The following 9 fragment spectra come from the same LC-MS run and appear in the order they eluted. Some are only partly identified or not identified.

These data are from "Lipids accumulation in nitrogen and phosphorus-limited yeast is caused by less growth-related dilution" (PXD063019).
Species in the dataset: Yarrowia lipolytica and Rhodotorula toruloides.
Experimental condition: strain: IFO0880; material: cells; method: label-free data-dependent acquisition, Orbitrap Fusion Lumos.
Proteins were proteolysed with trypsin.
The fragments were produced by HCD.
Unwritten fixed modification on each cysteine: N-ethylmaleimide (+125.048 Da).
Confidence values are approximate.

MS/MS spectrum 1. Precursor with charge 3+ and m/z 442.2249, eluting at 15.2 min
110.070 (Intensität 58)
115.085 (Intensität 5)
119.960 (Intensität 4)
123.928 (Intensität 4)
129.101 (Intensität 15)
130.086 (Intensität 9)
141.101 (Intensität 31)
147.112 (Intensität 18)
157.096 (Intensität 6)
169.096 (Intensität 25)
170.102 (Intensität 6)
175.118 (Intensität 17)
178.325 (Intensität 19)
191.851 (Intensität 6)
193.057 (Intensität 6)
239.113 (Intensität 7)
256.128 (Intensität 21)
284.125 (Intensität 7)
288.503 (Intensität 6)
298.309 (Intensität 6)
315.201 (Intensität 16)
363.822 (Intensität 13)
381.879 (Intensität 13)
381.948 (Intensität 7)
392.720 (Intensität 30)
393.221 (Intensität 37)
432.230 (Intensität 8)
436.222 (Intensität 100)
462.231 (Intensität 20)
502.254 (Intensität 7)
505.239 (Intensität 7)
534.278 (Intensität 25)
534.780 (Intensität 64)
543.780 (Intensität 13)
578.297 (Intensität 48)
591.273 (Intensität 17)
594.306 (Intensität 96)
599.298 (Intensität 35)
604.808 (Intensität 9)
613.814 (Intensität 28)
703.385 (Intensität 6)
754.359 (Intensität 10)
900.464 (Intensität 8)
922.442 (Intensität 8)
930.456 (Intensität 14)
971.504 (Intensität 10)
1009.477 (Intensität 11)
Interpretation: HTRPELEGTER
Reliability: high, 85%
Modifications: none; Elemental formula: C54H89N19O20
Peaks accounted for:
mz,ion
110.07,imm H
175.12,y1
239.11,b2
432.23,b7(2+)
436.22,parent-H2O(3+)
462.23,y4
502.25,b9-H2O(2+)
534.78,y9-H2O(2+)
543.78,y9(2+)
591.27,y5
594.31,y10(2+)
930.46,y8

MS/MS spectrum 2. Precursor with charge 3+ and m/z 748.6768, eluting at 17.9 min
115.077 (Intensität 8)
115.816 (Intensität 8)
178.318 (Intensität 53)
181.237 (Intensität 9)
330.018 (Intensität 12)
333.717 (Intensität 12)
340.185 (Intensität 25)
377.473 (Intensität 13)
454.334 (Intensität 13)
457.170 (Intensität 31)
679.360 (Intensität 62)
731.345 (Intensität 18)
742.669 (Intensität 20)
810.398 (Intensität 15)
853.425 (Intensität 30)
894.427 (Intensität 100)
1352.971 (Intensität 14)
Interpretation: [Gln->pyro-Glu]-QSGNSPASASHNAAQSSPAAQHR
Reliability: low, 60%
Peaks accounted for:
mz,ion
340.19,y6(2+)
457.17,b5
679.36,y6
731.35,y14(2+)
742.67,parent-H2O(3+)
810.40,y16(2+)
853.43,y8
894.43,y18(2+)

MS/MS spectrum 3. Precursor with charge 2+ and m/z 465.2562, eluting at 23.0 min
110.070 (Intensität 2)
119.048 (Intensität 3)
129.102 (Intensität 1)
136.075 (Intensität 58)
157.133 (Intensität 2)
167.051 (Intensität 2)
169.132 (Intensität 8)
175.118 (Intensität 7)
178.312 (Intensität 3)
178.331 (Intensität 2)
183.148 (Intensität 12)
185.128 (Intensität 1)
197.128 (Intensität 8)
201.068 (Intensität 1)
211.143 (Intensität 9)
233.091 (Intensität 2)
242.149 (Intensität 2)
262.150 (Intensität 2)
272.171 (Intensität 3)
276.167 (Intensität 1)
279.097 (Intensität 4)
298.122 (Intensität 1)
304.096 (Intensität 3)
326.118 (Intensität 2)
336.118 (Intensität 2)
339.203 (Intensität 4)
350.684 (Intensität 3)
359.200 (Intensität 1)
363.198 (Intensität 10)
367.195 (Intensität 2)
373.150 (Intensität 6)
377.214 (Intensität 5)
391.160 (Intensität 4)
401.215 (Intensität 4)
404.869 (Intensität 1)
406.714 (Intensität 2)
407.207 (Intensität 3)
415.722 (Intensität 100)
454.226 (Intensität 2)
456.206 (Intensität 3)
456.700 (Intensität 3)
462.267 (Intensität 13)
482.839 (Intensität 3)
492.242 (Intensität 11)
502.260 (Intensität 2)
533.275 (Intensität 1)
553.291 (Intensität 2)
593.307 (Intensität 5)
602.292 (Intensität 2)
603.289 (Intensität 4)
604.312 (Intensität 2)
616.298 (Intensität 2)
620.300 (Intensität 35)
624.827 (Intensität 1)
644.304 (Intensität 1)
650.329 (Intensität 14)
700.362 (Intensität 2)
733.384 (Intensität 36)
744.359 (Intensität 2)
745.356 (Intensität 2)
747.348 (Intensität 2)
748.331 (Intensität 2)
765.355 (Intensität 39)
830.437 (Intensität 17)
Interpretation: VPLQDTTR
Reliability: very high, 99%
Modifications: none; Elemental formula: C39H68N12O14
Peaks accounted for:
mz,ion
169.13,a2
175.12,y1
183.15,PL-CO internal
197.13,b2
211.14,PL internal
242.15,LQ internal
276.17,y2
339.20,PLQ internal
359.20,y3-H2O
367.20,y6(2+)
377.21,y3
406.71,y7-H2O(2+)
407.21,y7-NH3(2+)
415.72,y7(2+)
454.23,PLQD internal
492.24,y4
602.29,y5-H2O
620.30,y5
733.38,y6
830.44,y7

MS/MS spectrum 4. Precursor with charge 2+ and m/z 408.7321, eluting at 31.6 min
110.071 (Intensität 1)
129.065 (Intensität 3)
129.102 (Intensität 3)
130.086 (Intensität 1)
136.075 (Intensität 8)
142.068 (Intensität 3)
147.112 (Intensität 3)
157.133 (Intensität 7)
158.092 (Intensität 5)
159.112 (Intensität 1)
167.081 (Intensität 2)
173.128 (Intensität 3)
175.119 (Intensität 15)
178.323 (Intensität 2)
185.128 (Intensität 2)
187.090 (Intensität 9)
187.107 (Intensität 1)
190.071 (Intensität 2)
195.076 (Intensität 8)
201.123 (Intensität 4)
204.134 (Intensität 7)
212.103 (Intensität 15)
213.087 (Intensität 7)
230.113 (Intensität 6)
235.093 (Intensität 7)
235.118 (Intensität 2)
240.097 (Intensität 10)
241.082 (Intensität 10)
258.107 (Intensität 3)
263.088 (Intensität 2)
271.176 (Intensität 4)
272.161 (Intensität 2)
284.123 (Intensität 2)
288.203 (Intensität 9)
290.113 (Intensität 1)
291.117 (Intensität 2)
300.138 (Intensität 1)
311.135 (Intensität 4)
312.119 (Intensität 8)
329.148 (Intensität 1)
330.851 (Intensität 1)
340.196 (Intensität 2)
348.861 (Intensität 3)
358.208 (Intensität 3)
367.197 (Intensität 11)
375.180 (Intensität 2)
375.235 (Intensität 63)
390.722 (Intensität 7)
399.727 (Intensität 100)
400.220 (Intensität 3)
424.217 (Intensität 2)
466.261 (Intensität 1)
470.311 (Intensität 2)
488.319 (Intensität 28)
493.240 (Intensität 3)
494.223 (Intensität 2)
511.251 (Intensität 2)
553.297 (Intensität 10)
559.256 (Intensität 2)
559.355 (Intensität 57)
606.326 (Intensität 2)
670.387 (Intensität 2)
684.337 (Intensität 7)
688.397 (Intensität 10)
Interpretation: QEALSIR
Reliability: very high, 98%
Modifications: none; Elemental formula: C34H61N11O12
Peaks accounted for:
mz,ion
157.13,AL-CO internal
158.09,y1-NH3
173.13,LS-CO internal
175.12,y1
185.13,AL internal
201.12,LS internal
230.11,a2
240.10,b2-H2O
241.08,b2-NH3
258.11,b2
271.18,y2-NH3
272.16,ALS internal
288.20,y2
311.14,b3-H2O
312.12,b3-NH3
329.15,b3
358.21,y3-NH3
375.24,y3
399.73,parent-H2O(2+)
400.22,parent-NH3(2+)
424.22,b4-H2O
470.31,y4-H2O
488.32,y4
511.25,b5-H2O
559.36,y5
670.39,y6-H2O
688.40,y6

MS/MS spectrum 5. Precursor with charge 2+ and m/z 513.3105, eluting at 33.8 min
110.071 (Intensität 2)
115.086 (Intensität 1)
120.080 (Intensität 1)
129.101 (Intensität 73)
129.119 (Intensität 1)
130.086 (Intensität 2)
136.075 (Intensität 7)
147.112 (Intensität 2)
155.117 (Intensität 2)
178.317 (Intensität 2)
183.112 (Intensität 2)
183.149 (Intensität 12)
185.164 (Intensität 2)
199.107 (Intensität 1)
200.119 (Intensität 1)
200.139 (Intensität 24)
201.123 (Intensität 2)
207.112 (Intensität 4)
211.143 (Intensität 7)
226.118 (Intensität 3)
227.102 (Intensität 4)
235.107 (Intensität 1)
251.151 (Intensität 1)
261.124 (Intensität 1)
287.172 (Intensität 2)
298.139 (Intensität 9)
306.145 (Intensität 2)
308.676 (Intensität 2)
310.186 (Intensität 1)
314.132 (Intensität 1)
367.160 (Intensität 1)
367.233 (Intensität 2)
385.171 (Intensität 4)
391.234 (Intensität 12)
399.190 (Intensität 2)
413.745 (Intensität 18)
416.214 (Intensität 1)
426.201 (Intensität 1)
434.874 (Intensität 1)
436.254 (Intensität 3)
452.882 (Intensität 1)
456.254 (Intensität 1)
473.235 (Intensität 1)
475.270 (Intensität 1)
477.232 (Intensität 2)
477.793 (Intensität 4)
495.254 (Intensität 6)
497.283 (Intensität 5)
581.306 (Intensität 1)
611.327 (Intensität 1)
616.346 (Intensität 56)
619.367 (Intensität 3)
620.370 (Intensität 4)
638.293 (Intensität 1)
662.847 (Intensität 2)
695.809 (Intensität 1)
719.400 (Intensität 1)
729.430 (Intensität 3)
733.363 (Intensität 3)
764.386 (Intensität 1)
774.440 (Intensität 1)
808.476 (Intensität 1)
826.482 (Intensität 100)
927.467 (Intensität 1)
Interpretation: AKPIPQPFK
Reliability: high, 95%
Modifications: none; Elemental formula: C50H80N12O11
Peaks accounted for:
mz,ion
120.08,imm F
129.10,y1-H2O
130.09,y1-NH3
147.11,y1
183.11,b2-NH3
183.15,PI-CO internal
200.14,b2
211.14,PI internal
226.12,PQ internal
308.68,y5(2+)
391.23,y3
413.75,y7(2+)
436.25,PIPQ internal
477.79,y8(2+)
616.35,y5
729.43,y6
826.48,y7

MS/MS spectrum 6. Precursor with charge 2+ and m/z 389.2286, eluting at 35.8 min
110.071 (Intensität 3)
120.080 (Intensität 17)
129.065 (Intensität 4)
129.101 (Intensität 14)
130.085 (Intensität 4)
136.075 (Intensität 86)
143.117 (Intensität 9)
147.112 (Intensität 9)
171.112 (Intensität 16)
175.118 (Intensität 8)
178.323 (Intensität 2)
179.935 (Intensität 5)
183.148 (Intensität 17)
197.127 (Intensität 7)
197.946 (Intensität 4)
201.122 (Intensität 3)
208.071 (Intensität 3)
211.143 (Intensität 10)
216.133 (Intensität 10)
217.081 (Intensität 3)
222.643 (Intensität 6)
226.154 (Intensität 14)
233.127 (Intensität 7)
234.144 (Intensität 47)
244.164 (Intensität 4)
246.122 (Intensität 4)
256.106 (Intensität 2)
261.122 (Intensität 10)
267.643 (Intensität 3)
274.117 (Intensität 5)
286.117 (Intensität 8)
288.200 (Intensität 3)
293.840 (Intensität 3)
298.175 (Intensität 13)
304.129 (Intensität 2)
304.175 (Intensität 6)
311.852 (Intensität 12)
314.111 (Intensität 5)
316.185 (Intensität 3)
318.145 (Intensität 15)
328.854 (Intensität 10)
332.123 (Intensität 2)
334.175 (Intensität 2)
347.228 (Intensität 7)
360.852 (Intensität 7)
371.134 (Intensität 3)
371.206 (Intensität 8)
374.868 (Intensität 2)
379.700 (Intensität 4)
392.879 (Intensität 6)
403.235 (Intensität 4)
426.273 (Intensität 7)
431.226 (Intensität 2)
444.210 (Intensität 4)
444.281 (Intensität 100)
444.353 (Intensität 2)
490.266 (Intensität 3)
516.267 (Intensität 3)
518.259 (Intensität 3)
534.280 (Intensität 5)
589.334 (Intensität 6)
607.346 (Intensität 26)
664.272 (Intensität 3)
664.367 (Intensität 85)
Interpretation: LGYPISK
Reliability: high, 90%
Modifications: none; Elemental formula: C37H60N8O10
Peaks accounted for:
mz,ion
129.10,y1-H2O
130.09,y1-NH3
136.08,imm Y
143.12,a2
147.11,y1
171.11,b2
183.15,PI-CO internal
201.12,IS internal
211.14,PI internal
216.13,y2-H2O
222.64,y4(2+)
233.13,YP-CO internal
234.14,y2
261.12,YP internal
298.18,PIS internal
304.18,y5(2+)
318.15,GYP internal
334.18,b3
347.23,y3
403.24,a4
426.27,y4-H2O
431.23,b4
444.28,y4
589.33,y5-H2O
607.35,y5
664.37,y6

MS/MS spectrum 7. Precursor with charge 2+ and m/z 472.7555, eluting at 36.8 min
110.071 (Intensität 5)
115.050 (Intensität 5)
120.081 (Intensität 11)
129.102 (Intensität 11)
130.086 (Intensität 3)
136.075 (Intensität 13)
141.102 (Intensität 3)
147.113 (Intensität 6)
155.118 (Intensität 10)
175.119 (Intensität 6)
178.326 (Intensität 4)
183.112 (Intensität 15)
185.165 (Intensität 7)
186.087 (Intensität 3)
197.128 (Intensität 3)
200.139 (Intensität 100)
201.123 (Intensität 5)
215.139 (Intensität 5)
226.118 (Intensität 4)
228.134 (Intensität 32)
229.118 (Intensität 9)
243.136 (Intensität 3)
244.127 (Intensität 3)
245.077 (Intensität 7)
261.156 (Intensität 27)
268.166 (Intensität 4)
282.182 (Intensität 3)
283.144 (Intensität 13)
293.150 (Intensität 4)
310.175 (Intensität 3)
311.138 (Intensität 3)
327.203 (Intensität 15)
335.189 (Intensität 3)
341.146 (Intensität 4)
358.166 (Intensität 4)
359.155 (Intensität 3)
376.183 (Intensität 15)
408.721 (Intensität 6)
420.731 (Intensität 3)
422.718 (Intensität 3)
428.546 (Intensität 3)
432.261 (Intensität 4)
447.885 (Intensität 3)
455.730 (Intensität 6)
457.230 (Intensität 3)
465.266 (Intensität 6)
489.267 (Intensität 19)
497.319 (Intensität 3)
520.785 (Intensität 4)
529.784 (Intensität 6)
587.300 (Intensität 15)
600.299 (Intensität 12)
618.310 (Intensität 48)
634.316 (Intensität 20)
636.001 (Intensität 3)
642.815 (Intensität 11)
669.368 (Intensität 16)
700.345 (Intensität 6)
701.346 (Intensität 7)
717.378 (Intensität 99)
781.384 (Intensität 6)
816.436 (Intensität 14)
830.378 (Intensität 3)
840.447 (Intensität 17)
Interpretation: unassigned

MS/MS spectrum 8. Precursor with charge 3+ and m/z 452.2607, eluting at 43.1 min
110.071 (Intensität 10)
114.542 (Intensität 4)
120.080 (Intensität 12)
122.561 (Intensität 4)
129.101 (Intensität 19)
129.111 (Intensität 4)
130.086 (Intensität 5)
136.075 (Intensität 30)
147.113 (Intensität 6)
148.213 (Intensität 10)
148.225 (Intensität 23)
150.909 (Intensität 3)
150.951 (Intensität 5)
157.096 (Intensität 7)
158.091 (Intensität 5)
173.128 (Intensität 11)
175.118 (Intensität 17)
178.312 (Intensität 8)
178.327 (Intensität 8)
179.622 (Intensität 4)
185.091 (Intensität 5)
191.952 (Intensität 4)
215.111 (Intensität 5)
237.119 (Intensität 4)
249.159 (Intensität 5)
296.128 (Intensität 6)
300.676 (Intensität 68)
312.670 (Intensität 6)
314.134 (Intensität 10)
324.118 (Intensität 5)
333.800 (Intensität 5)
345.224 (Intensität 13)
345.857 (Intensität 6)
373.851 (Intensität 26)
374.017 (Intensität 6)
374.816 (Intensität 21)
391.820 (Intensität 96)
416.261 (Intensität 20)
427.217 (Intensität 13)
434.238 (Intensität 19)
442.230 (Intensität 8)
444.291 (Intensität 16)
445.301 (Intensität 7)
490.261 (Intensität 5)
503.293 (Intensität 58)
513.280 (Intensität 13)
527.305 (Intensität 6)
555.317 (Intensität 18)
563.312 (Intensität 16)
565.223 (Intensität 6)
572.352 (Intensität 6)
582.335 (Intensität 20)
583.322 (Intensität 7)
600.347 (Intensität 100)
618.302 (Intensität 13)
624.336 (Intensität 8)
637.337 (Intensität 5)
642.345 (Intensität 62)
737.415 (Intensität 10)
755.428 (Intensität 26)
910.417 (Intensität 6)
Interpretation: SLKPSELPSGIAR
Reliability: high, 95%
Modifications: none; Elemental formula: C59H103N17O19; Species: Rhodotorula toruloides
Peaks accounted for:
mz,ion
157.10,PS-CO internal
158.09,y1-NH3
173.13,a2
175.12,y1
185.09,PS internal
300.68,y6(2+)
312.67,b6-H2O(2+)
314.13,PSE internal
416.26,y4
427.22,PSEL internal
442.23,KPSE internal
490.26,b10-NH3(2+)
503.29,y5
555.32,b11(2+)
582.34,y6-H2O
583.32,y6-NH3
600.35,y6
624.34,b6-H2O
642.35,b6
737.42,b7-H2O
755.43,b7

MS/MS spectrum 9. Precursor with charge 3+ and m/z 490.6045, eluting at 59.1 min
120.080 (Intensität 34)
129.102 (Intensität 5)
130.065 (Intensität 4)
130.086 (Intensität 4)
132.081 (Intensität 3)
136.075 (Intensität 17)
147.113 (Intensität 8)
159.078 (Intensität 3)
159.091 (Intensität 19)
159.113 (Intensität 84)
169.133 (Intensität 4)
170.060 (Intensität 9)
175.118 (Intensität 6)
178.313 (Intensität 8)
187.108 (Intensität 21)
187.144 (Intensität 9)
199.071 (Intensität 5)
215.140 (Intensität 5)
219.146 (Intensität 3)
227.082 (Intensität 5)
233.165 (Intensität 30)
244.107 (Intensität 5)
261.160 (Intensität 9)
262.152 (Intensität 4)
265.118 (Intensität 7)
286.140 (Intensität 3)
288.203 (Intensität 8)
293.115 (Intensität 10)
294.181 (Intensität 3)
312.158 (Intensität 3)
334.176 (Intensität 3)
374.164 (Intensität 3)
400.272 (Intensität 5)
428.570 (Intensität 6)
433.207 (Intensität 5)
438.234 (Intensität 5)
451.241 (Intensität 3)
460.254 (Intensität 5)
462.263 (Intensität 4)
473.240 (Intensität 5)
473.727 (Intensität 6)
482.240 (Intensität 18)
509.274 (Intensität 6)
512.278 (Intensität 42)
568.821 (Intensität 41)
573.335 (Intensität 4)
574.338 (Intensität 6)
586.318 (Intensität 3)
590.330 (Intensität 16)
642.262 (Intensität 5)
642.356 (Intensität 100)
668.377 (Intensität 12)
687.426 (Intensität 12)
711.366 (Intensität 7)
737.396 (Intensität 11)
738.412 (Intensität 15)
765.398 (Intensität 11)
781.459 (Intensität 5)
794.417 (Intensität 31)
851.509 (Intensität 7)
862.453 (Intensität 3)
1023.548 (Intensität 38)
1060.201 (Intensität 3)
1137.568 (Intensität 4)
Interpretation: SVFLGDITKAYQK
Reliability: very high, 98%
Modifications: none; Elemental formula: C68H108N16O20
Peaks accounted for:
mz,ion
120.08,imm F
129.10,y1-H2O
130.09,y1-NH3
136.08,imm Y
147.11,y1
159.11,a2
187.11,b2
187.14,IT-CO internal
215.14,IT internal
233.17,FL-CO internal
261.16,FL internal
286.14,LGD internal
334.18,b3
428.57,y11(3+)
433.21,FLGD internal
438.23,y3
509.27,y4
512.28,y9(2+)
568.82,y10(2+)
642.36,y11(2+)
738.41,y6
851.51,y7
1023.55,y9